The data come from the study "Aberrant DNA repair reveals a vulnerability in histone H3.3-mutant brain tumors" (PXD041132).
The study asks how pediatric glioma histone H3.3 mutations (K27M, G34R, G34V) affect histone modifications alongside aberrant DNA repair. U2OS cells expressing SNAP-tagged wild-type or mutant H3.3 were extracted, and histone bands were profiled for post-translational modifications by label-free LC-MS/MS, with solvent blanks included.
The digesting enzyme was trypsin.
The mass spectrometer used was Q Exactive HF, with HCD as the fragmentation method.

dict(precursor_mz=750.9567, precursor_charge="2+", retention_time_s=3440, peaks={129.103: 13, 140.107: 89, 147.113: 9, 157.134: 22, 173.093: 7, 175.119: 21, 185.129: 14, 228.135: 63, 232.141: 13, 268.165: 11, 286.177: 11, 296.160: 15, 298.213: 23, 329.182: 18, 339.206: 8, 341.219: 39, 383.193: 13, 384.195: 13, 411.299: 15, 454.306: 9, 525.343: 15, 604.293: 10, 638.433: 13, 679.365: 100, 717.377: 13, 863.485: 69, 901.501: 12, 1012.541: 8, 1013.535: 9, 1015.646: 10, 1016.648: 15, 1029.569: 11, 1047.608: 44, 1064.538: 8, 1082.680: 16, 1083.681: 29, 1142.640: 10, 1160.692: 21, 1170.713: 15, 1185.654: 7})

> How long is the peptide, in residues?
The peptide is 14 residues long.

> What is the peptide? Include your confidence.
LNILK[Propionyl]LAPGGHVGR - highly likely

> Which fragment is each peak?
{"y1": 175.119, "y2": 232.141, "y7": 679.365, "y9": 863.485, "y10": 1047.608, "y11": 1160.692, "b2": 228.135, "b3": 341.219, "b4": 454.306, "LA-CO internal": 157.134, "LA internal": 185.129, "LK[Propionyl] internal": 298.213, "LAPG internal": 339.206, "ILK[Propionyl] internal": 411.299, "NILK[Propionyl] internal": 525.343}

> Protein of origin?
Large ribosomal subunit protein uL4 (RPL4, P36578), residues 235 to 248.

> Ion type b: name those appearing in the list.
b2, b3 and b4.